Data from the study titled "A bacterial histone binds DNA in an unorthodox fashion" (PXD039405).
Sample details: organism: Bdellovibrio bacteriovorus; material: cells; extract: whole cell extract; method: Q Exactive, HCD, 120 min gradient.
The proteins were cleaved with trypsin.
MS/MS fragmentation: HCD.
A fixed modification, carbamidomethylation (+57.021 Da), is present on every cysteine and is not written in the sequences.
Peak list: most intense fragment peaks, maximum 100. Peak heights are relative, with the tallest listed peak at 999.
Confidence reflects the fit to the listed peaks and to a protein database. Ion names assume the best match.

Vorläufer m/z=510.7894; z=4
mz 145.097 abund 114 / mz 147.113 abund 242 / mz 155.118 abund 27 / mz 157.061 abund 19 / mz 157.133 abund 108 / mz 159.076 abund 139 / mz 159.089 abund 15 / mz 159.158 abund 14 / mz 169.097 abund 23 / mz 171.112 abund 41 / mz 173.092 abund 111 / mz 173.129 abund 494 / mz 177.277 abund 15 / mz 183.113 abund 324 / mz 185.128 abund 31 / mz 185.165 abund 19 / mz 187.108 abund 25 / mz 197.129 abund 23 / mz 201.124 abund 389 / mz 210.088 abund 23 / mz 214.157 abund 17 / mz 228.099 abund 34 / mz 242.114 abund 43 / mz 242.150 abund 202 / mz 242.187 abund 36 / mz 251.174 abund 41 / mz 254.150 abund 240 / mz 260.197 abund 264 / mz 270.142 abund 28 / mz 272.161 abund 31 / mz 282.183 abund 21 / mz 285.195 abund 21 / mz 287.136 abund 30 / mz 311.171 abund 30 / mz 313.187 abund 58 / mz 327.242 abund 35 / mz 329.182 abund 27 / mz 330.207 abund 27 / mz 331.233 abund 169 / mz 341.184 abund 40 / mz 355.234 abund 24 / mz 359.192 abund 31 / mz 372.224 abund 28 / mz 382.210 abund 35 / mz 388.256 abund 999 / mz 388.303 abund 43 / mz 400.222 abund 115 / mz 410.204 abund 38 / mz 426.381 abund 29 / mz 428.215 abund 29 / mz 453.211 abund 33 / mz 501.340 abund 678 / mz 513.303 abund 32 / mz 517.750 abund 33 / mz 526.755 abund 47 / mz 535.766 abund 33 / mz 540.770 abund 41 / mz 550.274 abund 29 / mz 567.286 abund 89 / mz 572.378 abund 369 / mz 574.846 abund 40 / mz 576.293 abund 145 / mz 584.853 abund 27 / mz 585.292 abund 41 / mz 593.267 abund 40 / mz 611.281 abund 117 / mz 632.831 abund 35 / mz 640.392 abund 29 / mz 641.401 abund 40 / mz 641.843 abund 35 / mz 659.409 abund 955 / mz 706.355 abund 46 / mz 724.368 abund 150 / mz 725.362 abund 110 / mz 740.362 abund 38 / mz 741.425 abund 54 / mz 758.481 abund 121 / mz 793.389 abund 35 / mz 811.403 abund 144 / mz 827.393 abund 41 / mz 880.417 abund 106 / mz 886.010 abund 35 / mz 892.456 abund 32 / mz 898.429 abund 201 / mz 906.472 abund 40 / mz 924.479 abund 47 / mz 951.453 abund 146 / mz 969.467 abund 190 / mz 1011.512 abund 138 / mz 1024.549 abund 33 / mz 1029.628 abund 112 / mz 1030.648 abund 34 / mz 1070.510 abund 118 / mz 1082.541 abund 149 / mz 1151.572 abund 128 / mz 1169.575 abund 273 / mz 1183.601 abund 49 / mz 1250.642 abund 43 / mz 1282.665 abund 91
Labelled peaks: 147.113 = y1+; 260.197 = y2+; 331.233 = y3+; 388.256 = y4+; 501.340 = y5+; 251.174 = y5++; 572.378 = y6+; 659.409 = y7+; 330.207 = y7++; 758.481 = y8+; 1029.628 = y11+; 640.392 = y13++; 741.425 = y15++; 201.124 = b2+; 272.161 = b3+; 359.192 = b4+; 1011.512 = b10+; 1169.575 = b12+; 585.292 = b12++; 1282.665 = b13+; 641.843 = b13++; 242.187 = y2-H2O+; 641.401 = y7-H2O+; 574.846 = y12-H2O++; 183.113 = b2-H2O+; 254.150 = b3-H2O+; 341.184 = b4-H2O+; 428.215 = b5-H2O+; 540.770 = b11-H2O++; 1151.572 = b12-H2O+; 576.293 = b12-H2O++; 632.831 = b13-H2O++; 173.129 = a2+; 145.097 = internal TA-CO; 157.133 = internal AI-CO; 159.076 = internal AS; 169.097 = internal VS-H2O; 171.112 = internal IG; 173.092 = internal TA; 185.128 = internal AI; 187.108 = internal VS; 242.150 = internal AIG; 313.187 = internal AIGA; 329.182 = internal SAIG; 355.234 = internal IGAL; 453.211 = internal SDLH
Best candidate: VTASSLSDLHSAIVSAIGALK (prob. 0.98)
Modified residues: none
Precursor error: +1.1 ppm
Intensity explained: 72%
Observed mass: 2039.128 Da
Order not fixed by the main ion series: V1-T2, S5-L6, S7-D8, L9-H10, S11-A12